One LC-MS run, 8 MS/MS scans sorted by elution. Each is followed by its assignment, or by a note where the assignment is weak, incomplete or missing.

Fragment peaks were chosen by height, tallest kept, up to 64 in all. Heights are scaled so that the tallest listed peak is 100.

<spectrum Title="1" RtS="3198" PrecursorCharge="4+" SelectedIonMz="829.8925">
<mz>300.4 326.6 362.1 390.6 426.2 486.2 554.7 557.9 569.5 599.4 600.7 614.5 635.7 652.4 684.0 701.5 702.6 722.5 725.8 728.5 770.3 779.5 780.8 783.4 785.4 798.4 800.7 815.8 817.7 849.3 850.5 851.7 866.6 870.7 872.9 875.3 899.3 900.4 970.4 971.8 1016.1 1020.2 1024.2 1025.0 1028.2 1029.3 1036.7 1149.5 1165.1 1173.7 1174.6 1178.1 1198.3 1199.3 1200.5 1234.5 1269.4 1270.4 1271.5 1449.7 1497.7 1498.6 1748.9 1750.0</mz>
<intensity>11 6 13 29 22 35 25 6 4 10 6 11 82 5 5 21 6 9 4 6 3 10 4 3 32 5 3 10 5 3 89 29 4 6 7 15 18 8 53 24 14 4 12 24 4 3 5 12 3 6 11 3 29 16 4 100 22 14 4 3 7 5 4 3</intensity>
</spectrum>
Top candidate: [TMT6plex]-GPP[Oxidation]GPAGAP[Oxidation]GPQGFQGNP[Oxidation]GEP[Oxidation]GEP[Oxidation]GVSGPMGPR (0.35)
Assignments:
y6 614.5
y7 701.5
y8 800.7
y10 970.4
y10 2+ 486.2
y13 2+ 635.7
y15 2+ 728.5
y18 2+ 870.7
y21 2+ 1036.7
y23 2+ 1149.5
y25 2+ 1234.5
b6 722.5
b7 779.5
b8 850.5
b14 1449.7
b17 1748.9
b17 2+ 875.3
y8-NH3 783.4
b23-H2O 2+ 1165.1
y13 or y26 2+ 1269.4
y7 isotope 702.6
b17 isotope 1750.0

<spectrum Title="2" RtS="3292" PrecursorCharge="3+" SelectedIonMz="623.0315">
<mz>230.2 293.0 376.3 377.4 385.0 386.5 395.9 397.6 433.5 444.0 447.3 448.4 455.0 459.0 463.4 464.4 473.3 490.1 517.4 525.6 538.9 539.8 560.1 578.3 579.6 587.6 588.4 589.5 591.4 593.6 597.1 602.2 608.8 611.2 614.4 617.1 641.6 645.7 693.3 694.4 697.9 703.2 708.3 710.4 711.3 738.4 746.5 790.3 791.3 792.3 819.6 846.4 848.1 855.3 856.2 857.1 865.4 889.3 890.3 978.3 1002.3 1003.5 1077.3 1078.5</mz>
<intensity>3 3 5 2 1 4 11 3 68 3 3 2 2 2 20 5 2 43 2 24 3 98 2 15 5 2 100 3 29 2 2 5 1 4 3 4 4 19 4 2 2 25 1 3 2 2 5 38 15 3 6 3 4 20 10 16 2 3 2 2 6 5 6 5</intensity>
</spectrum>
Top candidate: [TMT6plex]-YK[TMT6plex]DLVPDN[Deamidated]SK[TMT6plex] (0.98)
Assignments:
y1 376.3
y2 463.4
y3 578.3
y4 693.3
y5 790.3
y5 2+ 395.9
b3 2+ 433.5
b4 2+ 490.1
b5 2+ 539.8
b7 2+ 645.7
b8 2+ 703.2
b9 2+ 746.5
precursor-H2O 3+ 617.1
y2 isotope 464.4
y4 isotope 694.4
y5 isotope 791.3

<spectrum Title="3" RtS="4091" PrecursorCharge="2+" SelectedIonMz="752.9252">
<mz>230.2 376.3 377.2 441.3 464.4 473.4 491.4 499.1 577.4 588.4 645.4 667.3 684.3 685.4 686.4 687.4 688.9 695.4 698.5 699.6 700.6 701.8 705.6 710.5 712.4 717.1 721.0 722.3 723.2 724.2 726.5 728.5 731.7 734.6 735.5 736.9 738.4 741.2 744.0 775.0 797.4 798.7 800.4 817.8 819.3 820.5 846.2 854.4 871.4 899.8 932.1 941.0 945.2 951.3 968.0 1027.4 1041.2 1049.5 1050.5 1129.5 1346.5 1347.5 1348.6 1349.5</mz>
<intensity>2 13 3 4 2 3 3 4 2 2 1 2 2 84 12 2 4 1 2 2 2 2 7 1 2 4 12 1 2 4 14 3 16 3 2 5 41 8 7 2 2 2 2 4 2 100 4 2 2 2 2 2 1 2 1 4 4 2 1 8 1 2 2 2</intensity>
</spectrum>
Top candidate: [TMT6plex]-FSLQDPPN[Deamidated]K[TMT6plex] (0.99)
Assignments:
y1 376.3
y2 491.4
y3 588.4
y4 685.4
b1 377.2
b3 577.4
b4 705.6
b5 820.5
b8 1129.5
y2-H2O 473.4
y4-H2O 667.3
precursor-H2O 2+ 744.0
y4 isotope 686.4

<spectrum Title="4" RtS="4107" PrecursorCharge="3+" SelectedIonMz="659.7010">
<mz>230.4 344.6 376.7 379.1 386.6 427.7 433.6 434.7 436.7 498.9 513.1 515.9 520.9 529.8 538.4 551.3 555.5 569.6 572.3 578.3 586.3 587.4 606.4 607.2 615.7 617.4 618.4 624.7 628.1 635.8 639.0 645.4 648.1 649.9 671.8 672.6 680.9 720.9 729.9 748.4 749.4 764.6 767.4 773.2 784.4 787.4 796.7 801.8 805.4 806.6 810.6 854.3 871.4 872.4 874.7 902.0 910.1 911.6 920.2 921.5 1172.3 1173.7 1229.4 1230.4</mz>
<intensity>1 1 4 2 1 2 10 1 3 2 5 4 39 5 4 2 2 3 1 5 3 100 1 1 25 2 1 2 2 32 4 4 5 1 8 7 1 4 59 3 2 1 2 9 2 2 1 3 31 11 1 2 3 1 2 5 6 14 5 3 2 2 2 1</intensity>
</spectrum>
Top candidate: [TMT6plex]-RPTSISWDGLDSGK[TMT6plex] (0.99)
Assignments:
y1 376.7
y2 433.6
y4 635.8
y6 805.4
y12 2+ 748.4
b4 671.8
b6 2+ 436.7
b7 2+ 529.8
b9 2+ 615.7
b11 2+ 729.9
b12 2+ 773.2
b13 2+ 801.8
y2 isotope 434.7
y6 isotope 806.6

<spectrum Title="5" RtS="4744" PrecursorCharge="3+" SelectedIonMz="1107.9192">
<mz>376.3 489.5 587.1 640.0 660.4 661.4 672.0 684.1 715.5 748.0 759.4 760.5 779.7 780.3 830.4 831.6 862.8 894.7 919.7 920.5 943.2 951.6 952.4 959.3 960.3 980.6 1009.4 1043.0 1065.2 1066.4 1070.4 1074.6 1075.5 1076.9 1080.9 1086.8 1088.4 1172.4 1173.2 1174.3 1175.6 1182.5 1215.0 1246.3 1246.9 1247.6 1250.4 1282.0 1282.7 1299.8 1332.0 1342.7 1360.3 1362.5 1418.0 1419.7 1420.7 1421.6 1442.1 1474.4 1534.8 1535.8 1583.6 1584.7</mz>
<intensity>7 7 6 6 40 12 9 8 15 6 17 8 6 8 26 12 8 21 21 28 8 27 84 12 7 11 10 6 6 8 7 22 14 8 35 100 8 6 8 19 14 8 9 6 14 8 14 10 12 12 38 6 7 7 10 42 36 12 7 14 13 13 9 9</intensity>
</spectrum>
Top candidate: [TMT6plex]-QK[TMT6plex]PM[Oxidation]NVGLSETQN[Deamidated]GGMSQEAVGNIK[TMT6plex] (0.70) / [TMT6plex]-QK[TMT6plex]P[Oxidation]MNVGLSETQN[Deamidated]GGMSQEAVGNIK[TMT6plex] (0.15)
The fragments leave the site open.
Assignments (top candidate):
y1 376.3
y2 489.5
y4 660.4
y5 759.4
y6 830.4
y9 1174.3
y11 1362.5
y12 1419.7
y13 1534.8
b2 715.5
b8 1342.7
b8 2+ 672.0
b10 2+ 780.3
b12 2+ 894.7
b13 2+ 952.4
b14 2+ 980.6
b15 2+ 1009.4
b16 2+ 1074.6
b20 2+ 1282.0
b21 2+ 1332.0
b22 2+ 1360.3
y8-NH3 1070.4
y7 or b4 959.3
y19-H2O 2+ or b16-NH3 2+ 1066.4
y4 isotope 661.4
y5 isotope 760.5
y12 isotope 1420.7
y13 isotope 1535.8

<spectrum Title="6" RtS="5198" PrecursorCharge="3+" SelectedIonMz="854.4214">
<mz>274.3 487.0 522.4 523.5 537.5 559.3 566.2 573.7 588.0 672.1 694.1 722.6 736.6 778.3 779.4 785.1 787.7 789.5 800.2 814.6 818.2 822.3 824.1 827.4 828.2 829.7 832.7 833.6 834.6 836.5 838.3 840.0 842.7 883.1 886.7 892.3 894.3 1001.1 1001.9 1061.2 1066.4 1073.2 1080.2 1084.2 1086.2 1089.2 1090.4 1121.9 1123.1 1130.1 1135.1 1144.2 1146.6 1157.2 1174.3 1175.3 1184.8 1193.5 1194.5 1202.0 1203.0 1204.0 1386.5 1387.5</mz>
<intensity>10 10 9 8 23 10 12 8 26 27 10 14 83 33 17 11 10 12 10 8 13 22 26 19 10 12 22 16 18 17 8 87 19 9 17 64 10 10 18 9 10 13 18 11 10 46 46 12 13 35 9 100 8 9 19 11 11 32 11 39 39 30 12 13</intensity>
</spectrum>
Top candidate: [TMT6plex]-ERTPC[Carbamidomethyl]AETPAEPVDWAFAQR picked at isotope +1 (0.70)
Assignments:
y6 778.3
y9 1089.2
y12 1386.5
y12 2+ 694.1
b7 1073.2
b8 1174.3
b10 2+ 672.1
b11 2+ 736.6
b12 2+ 785.1
b13 2+ 834.6
b14 2+ 892.3
b19 2+ 1193.5
a8 1146.6
a3 or b8 2+ 588.0
y6 isotope 779.4
b8 isotope 1175.3
y12 isotope 1387.5

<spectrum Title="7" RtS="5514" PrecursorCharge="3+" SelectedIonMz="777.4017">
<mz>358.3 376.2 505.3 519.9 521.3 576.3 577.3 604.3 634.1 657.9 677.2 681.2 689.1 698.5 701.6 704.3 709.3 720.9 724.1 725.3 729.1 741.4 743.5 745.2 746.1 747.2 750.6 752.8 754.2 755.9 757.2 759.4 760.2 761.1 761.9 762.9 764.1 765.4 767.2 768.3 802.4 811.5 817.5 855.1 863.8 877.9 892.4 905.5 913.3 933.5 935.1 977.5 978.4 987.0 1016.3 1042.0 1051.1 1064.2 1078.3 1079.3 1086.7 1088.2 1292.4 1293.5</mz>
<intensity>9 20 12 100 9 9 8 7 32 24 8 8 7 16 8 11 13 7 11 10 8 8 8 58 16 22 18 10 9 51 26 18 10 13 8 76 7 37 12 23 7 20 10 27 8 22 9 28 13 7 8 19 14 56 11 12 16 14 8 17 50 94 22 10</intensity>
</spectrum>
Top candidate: [TMT6plex]-QYTSPEEIDAQLQAEK[TMT6plex] + a sodium ion in place of a proton (+21.982 Da) (site open) (0.90)
Assignments:
y1 376.2
y2 505.3
y3 576.3
y4 704.3
y5 817.5
y9 2+ 634.1
y10 2+ 698.5
y11 2+ 762.9
y12 2+ 811.5
y13 2+ 855.1
y14 2+ 905.5
y15 2+ 987.0
b2 521.3
b4 709.3
b9 2+ 657.9
b11 2+ 757.2
b13 2+ 877.9
b14 2+ 913.3
y12-H2O 2+ 802.4
b3-H2O 604.3
b1 or y1-H2O 358.3

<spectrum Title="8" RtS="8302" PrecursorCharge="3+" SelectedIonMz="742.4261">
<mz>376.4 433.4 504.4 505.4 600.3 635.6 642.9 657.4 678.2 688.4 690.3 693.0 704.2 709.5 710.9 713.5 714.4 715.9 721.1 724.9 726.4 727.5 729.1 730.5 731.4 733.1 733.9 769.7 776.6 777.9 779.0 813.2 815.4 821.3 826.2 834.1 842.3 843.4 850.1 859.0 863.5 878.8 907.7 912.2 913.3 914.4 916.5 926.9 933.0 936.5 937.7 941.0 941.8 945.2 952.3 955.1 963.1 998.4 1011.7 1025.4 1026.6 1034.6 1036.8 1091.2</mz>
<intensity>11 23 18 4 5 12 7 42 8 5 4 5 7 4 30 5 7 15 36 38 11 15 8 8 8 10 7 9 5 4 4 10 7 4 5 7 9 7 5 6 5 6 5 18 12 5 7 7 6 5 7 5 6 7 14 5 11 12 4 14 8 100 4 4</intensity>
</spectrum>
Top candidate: [TMT6plex]-LQEQNIK[TMT6plex]PQFFAFR picked at isotope +1 (0.98)
Assignments:
y6 815.4
y8 2+ 635.6
y11 2+ 813.2
b3 600.3
b5 842.3
b7 2+ 657.4
b9 2+ 769.7
b12 2+ 952.3
b13 2+ 1025.4

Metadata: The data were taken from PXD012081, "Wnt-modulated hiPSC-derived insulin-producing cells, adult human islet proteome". Organism: Homo sapiens. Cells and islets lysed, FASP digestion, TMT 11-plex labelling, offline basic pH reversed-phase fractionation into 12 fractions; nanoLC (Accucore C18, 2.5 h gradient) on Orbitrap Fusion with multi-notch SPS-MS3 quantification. Conditions of this sample: run type: fraction series; material: hiPSC-derived pancreatic endocrine cells and adult pancreatic islets (mixed in TMT pool); extract: basic pH reversed-phase peptide fraction. The digesting enzyme was trypsin. Precursors were fragmented using CID; instrument: Orbitrap Fusion. MS2 resolution: low (0.5 m/z tolerance).